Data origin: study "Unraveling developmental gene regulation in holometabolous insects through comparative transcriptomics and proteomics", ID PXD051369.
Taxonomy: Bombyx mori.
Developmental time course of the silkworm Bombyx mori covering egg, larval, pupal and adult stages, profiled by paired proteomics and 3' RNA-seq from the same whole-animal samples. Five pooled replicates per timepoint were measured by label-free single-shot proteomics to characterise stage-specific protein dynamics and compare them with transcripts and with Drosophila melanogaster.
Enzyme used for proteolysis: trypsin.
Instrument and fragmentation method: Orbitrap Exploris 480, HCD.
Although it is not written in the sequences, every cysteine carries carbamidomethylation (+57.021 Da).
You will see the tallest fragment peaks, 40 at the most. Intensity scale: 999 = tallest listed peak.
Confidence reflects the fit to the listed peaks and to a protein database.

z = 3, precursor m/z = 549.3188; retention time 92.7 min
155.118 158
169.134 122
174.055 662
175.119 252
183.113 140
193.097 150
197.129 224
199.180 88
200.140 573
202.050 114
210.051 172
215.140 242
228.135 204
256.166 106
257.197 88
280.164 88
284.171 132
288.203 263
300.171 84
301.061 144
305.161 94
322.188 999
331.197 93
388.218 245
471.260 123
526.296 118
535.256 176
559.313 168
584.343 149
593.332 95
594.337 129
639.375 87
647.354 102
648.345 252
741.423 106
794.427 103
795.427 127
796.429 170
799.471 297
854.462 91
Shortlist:
* NLAALLNHPNLSQLK (60%)
Observed mass: 1644.935 Da
Interpreted peaks: 200.140 [a2]; 228.135 [b2]; 741.423 [b14-H2O²⁺]; 799.471 [y7]